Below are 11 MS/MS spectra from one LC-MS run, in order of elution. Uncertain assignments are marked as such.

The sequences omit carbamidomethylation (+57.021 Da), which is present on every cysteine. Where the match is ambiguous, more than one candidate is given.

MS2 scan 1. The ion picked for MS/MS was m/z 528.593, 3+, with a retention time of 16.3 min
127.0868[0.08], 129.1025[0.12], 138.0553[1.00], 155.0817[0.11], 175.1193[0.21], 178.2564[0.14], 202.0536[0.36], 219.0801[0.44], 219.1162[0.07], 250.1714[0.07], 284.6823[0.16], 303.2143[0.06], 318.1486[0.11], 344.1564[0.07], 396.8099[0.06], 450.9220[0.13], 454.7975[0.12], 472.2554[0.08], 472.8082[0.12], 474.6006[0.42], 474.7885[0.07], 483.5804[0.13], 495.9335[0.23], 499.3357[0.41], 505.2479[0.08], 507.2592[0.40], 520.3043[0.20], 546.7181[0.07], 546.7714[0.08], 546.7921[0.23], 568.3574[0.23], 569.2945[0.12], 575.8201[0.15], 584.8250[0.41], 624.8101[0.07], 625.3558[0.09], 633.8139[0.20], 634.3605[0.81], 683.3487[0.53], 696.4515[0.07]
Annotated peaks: y1 175.1193; y2 303.2143; y4 499.3357; y4²⁺ 250.1714; y9²⁺ 569.2945; y10²⁺ 633.8139; y11²⁺ 683.3487; b2 219.0801; b3 318.1486; y5-H3PO4 568.3574; y5-H3PO4²⁺ 284.6823; y6-H3PO4 696.4515; y9-H3PO4²⁺ 520.3043; y10-H3PO4²⁺ 584.8250; y10-H2O²⁺ 624.8101; y11-H3PO4²⁺ 634.3605; b2-CH4SO 155.0817; parent-H3PO4³⁺ 495.9335; parent-CH4SO³⁺ 507.2592; int. SQQ 344.1564; int. SQQK 472.2554
Peptide call: AM(+15.99)VESQQKS(+79.97)PVKR
Confidence: 99%

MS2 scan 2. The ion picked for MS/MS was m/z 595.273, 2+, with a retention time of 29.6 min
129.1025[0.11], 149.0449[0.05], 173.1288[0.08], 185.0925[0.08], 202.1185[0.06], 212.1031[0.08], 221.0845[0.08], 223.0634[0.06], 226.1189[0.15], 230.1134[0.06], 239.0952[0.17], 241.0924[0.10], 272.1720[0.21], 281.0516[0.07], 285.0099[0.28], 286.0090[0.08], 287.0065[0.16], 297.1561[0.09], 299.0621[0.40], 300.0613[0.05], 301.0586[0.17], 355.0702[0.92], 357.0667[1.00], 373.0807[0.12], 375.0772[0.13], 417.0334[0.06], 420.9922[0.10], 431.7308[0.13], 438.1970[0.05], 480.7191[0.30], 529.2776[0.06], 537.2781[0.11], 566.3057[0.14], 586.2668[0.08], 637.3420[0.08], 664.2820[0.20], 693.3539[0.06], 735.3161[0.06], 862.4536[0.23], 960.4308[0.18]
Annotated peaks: y2 272.1720; y5 664.2820; y6 735.3161; y8 960.4308; y8²⁺ 480.7191; b2 230.1134; y5-H3PO4 566.3057; y6-H3PO4 637.3420; y8-H3PO4 862.4536; y8-H3PO4²⁺ 431.7308; b2-H2O 212.1031; b4-NH3 438.1970; a2 202.1185; parent-H2O²⁺ 586.2668; int. PQA 297.1561
Peptide call: QTPQAPQS(+79.97)PR
Confidence: 90%

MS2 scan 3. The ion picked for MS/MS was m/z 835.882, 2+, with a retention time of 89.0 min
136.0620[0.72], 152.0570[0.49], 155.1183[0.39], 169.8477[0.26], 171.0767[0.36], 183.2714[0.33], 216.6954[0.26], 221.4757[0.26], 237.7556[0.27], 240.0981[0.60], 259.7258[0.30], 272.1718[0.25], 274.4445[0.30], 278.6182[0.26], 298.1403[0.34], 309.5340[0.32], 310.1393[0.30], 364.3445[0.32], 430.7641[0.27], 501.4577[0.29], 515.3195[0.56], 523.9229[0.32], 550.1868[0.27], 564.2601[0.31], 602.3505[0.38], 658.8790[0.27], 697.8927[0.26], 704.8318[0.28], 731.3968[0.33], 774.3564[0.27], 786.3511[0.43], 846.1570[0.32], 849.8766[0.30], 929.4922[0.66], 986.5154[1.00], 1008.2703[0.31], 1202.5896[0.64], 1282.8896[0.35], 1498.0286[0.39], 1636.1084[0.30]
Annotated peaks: y5 515.3195; y6 602.3505; y7 731.3968; y9 929.4922; y10 986.5154; y12 1202.5896; b2-H3PO4 171.0767
Peptide call: S(+79.97)TSIDTGPTESPASLK
Confidence: 70%
Runners-up: ST(+79.97)SIDTGPTESPASLK (confidence 15%)

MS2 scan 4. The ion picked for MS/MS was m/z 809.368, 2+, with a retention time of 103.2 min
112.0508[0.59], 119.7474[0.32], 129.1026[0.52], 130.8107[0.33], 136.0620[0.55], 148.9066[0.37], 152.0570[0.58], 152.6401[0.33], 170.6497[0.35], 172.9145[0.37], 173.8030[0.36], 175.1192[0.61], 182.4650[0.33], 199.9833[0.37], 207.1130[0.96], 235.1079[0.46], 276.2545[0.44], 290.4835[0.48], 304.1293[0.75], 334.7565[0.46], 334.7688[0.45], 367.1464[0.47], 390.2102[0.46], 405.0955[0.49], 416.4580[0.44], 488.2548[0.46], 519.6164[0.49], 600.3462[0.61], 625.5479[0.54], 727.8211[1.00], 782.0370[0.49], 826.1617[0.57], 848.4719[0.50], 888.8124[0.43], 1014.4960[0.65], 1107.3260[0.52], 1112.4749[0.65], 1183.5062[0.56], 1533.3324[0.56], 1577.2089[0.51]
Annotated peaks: y1 175.1192; y3 390.2102; y5 600.3462; y10 1112.4749; y11 1183.5062; b2 235.1079; y10-H3PO4 1014.4960; b3-H2O 304.1293; b5-H2O 488.2548; a2 207.1130
Peptide call: SFSLASS(+79.97)GNSPISQR
Confidence: 35%
Runners-up: SFSLASSGNS(+79.97)PISQR (confidence 30%); SFSLAS(+79.97)SGNSPISQR (confidence 25%)

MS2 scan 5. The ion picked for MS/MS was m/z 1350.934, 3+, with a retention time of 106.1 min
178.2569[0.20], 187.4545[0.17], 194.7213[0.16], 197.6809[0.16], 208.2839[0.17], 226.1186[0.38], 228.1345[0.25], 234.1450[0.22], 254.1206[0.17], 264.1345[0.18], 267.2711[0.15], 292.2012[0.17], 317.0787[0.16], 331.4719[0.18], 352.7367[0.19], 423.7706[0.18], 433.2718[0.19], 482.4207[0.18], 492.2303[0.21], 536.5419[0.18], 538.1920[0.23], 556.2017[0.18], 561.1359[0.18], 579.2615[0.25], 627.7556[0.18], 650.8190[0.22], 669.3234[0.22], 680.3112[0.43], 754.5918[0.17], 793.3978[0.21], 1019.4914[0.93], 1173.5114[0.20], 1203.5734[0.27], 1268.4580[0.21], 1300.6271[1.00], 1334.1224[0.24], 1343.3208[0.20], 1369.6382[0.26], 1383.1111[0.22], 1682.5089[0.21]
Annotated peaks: y2 234.1450; y4 492.2303; y5 579.2615; y6 680.3112; y7 793.3978; y9 1019.4914; y11 1203.5734; y12 1300.6271; y12²⁺ 650.8190; y25²⁺ 1383.1111; b2 228.1345; y13-H3PO4 1369.6382; y25-H3PO4²⁺ 1334.1224; int. QP 226.1186; int. PQVQTD 669.3234
Peptide call: NIQQDNSEAGTQPQVQTDGQQTSQS(+79.97)PPSPELTSEESK
Confidence: 75%
Runners-up: NIQQDNSEAGTQPQVQTDGQQTS(+79.97)QSPPSPELTSEESK (confidence 10%)

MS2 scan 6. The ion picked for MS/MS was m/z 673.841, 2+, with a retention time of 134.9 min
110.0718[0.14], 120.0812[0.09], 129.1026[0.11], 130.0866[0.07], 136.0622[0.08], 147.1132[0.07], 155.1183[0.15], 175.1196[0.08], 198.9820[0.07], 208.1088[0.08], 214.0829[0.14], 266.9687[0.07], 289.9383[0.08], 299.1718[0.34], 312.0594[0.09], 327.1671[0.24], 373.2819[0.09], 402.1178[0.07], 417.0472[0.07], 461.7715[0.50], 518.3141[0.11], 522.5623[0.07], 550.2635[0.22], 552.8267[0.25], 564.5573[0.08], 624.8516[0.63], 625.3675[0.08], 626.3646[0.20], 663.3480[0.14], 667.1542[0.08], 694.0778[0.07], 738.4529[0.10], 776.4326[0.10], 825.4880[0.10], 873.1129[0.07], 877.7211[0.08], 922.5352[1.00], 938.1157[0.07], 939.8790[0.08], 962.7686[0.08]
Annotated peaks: y1 147.1132; y3 373.2819; y5 625.3675; y6 738.4529; y7 825.4880; y8 922.5352; y8²⁺ 461.7715; y9²⁺ 518.3141; b3 312.0594; y1-H2O 129.1026; y1-NH3 130.0866; y10-H3PO4²⁺ 552.8267; b3-H3PO4 214.0829; b4-H3PO4 327.1671; parent-H3PO4²⁺ 624.8516; int. PSLHD 550.2635; int. PSLHDI 663.3480; imm. H 110.0718
Peptide call: SGS(+79.97)LPSLHDIIK
Confidence: 95%

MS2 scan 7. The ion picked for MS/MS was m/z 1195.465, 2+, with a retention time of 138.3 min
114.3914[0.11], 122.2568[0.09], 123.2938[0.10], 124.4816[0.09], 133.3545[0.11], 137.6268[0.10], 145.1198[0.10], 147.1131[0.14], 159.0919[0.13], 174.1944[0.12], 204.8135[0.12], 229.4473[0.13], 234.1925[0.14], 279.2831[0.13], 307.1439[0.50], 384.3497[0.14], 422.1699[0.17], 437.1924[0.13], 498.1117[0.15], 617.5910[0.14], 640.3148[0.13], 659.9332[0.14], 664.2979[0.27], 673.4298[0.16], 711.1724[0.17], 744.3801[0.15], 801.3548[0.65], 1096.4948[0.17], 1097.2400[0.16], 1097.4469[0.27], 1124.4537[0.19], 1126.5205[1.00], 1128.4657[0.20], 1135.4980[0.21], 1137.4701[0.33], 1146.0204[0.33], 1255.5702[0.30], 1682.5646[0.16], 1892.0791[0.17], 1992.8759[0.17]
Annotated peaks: y1 147.1131; y2 307.1439; y3 422.1699; y5 664.2979; y6 801.3548; y9 1126.5205; y10 1255.5702; imm. W 159.0919
Peptide call: GYTS(+79.97)EDDTWEPEVHLEDCK
Confidence: 25%
Runners-up: GY(+79.97)TSEDDTWEPEVHLEDCK (confidence 25%); GYT(+79.97)SEDDTWEPEVHLEDCK (confidence 20%); GYTSEDDT(+79.97)WEPEVHLEDCK (confidence 15%)

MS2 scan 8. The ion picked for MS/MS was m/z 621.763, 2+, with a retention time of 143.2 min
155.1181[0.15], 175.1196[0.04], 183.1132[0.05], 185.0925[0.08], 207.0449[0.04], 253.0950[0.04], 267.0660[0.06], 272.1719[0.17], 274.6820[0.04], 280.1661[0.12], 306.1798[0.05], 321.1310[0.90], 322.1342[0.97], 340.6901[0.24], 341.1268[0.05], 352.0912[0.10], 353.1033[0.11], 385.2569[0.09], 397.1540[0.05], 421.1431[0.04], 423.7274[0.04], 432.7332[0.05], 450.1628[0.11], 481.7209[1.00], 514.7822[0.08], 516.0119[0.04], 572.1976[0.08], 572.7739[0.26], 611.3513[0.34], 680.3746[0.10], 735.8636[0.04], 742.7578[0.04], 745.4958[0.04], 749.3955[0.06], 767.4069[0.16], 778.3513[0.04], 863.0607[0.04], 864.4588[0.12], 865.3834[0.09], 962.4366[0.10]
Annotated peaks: y1 175.1196; y2 272.1719; y3 385.2569; y5 611.3513; y5²⁺ 306.1798; y6 778.3513; y7 865.3834; y8 962.4366; y8²⁺ 481.7209; y6-H3PO4 680.3746; y6-H3PO4²⁺ 340.6901; y7-H3PO4 767.4069; y8-H3PO4 864.4588; y8-H3PO4²⁺ 432.7332; b2-H3PO4 183.1132; b3-H3PO4 280.1661; a2 253.0950; parent-H3PO4²⁺ 572.7739; int. PS 185.0925; int. PSS(+79.97) 352.0912
Peptide call: S(+79.97)LPSS(+79.97)PELPR
Confidence: 99%

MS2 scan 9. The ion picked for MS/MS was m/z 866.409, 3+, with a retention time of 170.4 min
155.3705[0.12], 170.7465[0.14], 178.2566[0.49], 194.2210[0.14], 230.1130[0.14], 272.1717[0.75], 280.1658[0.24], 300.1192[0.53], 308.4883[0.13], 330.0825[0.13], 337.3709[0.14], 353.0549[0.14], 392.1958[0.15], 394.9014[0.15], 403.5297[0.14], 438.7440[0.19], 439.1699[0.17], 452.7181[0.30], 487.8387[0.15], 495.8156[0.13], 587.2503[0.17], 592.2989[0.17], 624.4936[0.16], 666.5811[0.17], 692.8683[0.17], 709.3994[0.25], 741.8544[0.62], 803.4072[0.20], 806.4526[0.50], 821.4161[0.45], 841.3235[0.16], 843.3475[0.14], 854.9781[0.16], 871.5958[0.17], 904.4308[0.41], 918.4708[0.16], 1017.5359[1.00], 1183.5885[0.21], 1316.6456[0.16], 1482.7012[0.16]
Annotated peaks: y2 272.1717; y3 439.1699; y8 904.4308; y8²⁺ 452.7181; b8 821.4161; b9 918.4708; b10 1017.5359; b13 1316.6456; y7-H3PO4 709.3994; y8-H3PO4 806.4526; y14-H3PO4 1482.7012; y14-H3PO4²⁺ 741.8544; b8-H2O 803.4072; int. TQ 230.1130; int. PSD 300.1192
Peptide call: KTQFSGTAPVPSDPLS(+79.97)PPLSAS(+79.97)PR
Confidence: 85%

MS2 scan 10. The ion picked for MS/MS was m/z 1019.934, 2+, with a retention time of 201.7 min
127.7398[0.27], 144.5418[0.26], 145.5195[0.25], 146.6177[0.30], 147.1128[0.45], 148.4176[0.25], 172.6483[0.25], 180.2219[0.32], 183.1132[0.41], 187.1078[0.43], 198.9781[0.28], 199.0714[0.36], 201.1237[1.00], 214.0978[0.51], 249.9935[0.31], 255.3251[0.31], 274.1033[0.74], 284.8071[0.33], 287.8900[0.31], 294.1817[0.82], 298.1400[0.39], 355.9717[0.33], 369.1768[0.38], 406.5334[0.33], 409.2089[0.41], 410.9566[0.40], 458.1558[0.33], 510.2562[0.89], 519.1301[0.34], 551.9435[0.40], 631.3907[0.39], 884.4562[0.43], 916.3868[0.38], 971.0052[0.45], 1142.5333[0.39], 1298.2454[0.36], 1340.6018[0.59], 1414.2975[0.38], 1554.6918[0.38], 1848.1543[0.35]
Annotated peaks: y1 147.1128; y2 294.1817; y3 409.2089; y4 510.2562; y7 884.4562; y9 1142.5333; y11-H3PO4 1340.6018; y13-H3PO4 1554.6918; b3-H2O 298.1400; b4-H2O 369.1768; a2 201.1237; int. SAD 274.1033
Peptide call: EVSADVS(+79.97)EEENFLTDFK
Confidence: 99%

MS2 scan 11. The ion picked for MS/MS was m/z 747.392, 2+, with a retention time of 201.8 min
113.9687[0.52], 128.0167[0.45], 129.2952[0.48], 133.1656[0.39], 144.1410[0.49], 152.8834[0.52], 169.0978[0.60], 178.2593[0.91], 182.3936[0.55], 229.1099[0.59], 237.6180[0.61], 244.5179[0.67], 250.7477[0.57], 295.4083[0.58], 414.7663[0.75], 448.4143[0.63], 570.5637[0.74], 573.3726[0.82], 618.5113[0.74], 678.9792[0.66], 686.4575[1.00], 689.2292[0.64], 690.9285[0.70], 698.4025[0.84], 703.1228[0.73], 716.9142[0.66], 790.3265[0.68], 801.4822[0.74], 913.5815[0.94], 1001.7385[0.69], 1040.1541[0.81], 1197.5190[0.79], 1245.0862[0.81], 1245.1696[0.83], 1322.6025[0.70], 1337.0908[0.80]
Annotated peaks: y5 573.3726; y6 686.4575; y8 913.5815; b7-H2O 790.3265; parent-H3PO4²⁺ 698.4025
Peptide call: T(+79.97)PSSQNLLTLLAR
Confidence: 80%
Runners-up: TPS(+79.97)SQNLLTLLAR (confidence 5%)

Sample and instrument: The sample derives from Mus musculus. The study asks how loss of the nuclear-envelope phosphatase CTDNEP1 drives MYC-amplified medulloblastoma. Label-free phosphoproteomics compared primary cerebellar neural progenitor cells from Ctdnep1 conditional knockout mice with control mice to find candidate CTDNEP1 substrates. Recorded for this sample: material: cerebellar neural progenitor cells (primary culture); extract: phosphopeptides. Cleaved with trypsin. Spectra were acquired on LTQ Orbitrap Elite.